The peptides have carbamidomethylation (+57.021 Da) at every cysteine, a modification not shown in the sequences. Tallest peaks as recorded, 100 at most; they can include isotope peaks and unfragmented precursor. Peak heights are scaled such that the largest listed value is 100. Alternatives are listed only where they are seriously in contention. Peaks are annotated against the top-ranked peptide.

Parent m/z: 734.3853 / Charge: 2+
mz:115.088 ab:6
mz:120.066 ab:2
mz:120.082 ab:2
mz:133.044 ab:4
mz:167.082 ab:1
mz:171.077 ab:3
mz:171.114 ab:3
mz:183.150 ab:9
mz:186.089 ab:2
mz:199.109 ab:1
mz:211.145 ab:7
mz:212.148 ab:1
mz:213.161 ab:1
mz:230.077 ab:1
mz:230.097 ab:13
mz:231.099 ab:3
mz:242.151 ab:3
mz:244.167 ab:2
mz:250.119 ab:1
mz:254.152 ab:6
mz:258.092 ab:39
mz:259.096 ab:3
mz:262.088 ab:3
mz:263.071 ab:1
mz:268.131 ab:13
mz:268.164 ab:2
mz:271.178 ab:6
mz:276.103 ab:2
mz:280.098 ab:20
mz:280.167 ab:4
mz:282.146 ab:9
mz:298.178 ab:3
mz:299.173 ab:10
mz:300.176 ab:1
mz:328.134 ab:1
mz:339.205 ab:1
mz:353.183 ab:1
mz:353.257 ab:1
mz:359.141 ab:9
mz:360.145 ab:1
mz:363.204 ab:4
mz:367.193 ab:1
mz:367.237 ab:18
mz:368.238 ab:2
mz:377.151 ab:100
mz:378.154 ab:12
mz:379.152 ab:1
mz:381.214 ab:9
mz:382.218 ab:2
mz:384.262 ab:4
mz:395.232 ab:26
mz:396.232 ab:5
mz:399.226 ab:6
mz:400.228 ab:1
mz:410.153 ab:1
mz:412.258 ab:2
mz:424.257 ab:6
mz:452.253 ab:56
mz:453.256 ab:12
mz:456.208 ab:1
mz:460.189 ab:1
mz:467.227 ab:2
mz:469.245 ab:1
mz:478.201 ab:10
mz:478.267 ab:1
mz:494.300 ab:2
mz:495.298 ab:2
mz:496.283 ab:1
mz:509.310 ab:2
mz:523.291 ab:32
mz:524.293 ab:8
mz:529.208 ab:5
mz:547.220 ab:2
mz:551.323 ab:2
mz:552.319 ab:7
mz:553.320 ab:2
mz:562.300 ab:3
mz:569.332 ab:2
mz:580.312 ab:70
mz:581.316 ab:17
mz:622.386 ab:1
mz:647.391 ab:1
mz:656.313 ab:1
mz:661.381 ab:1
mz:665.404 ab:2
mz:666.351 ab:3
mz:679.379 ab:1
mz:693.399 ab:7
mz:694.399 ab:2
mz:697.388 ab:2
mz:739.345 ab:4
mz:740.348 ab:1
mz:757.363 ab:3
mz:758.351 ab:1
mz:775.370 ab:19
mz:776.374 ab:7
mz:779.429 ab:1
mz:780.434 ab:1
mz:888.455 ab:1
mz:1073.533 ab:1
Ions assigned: 120.066 [y1], 280.098 [y2], 377.151 [y3], 478.201 [y4], 775.370 [y7], 888.455 [y8], 1073.533 [y11], 282.146 [b3], 395.232 [b4], 452.253 [b5], 523.291 [b6], 580.312 [b7], 693.399 [b8], 262.088 [y2-H2O], 359.141 [y3-H2O], 460.189 [y4-H2O], 547.220 [y5-H2O], 757.363 [y7-H2O], 562.300 [b7-H2O], 254.152 [a3], 367.237 [a4], 424.257 [a5], 495.298 [a6], 552.319 [a7], 665.404 [a8], 171.114 [internal AV], 183.150 [internal LP-CO], 186.089 [internal GAG], 199.109 [internal TP], 211.145 [internal LP], 213.161 [internal VL], 230.097 [internal PC-CO], 242.151 [internal LGA], 258.092 [internal PC], 280.167 [internal PIS-H2O], 298.178 [internal PIS], 299.173 [internal LGAG], 339.205 [internal AGLP], 399.226 [internal PIST], 496.283 [internal PISTP], 656.313 [internal PISTPC], 133.044 [imm C(cam)], 212.148 [internal LP M+1], 231.099 [internal PC-CO M+1], 259.096 [internal PC M+1], 300.176 [internal LGAG M+1], 360.145 [y3-H2O M+1], 368.238 [a4 M+1], 378.154 [y3 M+1], 396.232 [b4 M+1], 400.228 [internal PIST M+1], 453.256 [b5 M+1], 524.293 [b6 M+1], 553.320 [a7 M+1], 581.316 [b7 M+1], 694.399 [b8 M+1], 776.374 [y7 M+1]
ID: [Gln->pyro-Glu]-QAVLGAGLPISTPCT
How sure: 99%
Modified residues: cyclisation to pyroglutamate on the N-terminus
Molecular formula: C64H106N16O21S
Error: +8.3 ppm
Explained intensity: 86%
Backbone bonds with an ion: 10 of 14
Protein: Acetyl-CoA acetyltransferase, mitochondrial (ACAT1, P24752)
Residues: 106-120
Organism: Homo sapiens

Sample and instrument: The specimen is from Homo sapiens. The sample: method: Q Exactive, LC-MS/MS. MS2 fragmentation method: HCD.